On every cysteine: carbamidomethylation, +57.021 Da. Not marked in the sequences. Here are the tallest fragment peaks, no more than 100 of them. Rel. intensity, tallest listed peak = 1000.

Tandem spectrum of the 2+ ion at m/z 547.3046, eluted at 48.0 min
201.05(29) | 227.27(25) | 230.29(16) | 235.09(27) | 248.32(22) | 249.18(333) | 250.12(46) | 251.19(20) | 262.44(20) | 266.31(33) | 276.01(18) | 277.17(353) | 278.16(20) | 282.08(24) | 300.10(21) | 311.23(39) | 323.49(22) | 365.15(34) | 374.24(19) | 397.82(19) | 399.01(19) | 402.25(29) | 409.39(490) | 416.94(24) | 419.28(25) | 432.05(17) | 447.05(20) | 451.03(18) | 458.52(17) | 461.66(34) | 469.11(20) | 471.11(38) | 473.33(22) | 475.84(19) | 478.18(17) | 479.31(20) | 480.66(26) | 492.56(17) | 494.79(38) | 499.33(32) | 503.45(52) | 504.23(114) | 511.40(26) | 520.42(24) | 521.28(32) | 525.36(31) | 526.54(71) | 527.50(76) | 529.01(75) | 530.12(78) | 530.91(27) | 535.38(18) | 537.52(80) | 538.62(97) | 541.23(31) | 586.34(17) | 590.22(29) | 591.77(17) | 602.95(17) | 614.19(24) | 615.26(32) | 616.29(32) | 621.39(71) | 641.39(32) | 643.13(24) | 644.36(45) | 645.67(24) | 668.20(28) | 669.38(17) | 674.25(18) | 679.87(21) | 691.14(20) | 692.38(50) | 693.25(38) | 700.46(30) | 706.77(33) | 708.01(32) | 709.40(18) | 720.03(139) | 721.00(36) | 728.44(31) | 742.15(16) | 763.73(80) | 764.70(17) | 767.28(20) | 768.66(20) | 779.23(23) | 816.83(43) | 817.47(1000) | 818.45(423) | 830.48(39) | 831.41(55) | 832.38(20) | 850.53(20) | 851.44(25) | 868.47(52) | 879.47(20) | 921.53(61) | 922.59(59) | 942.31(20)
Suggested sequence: IYPVGYFTK(+6) - probable
PTMs: a heavy SILAC label on K9
Error: -0.4 ppm
Backbone bonds with an ion: 2 of 8
Species: Mus musculus
Neutral mass: 1092.595 Da
Order taken from the database: I1-Y2, P3-V4, G5-K9
Annotated peaks:
a_2 249.18
b_2 277.17
y_7^2 409.39
b_4 473.33
parent-H2O^2 538.62
y_5 621.39
y_7 817.47
y_7 isotope 818.45

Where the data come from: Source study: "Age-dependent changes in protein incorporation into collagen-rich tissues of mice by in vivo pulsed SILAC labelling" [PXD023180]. Species: Mus musculus. Sample conditions: treatment: pulsed SILAC heavy lysine diet. Protein digestion was performed with trypsin. The technique used to fragment the peptides was CID. Expect fragment mass errors of up to 0.5 m/z.